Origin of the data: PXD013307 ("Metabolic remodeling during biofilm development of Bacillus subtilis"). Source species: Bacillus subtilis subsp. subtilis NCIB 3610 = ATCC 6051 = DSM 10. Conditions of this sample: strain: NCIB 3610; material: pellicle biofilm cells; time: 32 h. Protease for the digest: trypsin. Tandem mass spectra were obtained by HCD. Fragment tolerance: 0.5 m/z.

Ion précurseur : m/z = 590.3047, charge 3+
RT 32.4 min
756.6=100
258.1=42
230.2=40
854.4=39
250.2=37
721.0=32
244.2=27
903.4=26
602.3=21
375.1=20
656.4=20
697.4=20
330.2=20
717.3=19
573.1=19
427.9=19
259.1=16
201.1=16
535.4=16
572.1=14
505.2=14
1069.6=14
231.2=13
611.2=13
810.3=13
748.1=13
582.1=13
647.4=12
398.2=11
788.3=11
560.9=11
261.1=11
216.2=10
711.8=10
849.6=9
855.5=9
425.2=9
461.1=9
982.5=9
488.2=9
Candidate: AWAEELSKHDNITVR 99%
Mods: none
Elemental formula: C77H121N23O25
Calculated mass: 1767.8904 Da
Error: +1.1 ppm
Intensity explained: 55%
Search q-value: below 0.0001
Species: Bacillus subtilis
Measured neutral mass: 1767.892 Da
Residues whose order the peaks leave open: E5-L6, T13-R15
Assignments: {"230.2": "a2", "258.1": "b2", "375.1": "y3", "427.9": "y7^2 or b11^3", "488.2": "y4", "535.4": "y9^2", "602.3": "y5", "647.4": "y11-H2O^2", "656.4": "y11^2", "717.3": "y6", "721.0": "y12^2", "756.6": "y13^2", "849.6": "y14^2", "854.4": "y7", "855.5": "y7 M+1", "982.5": "y8", "1069.6": "y9"}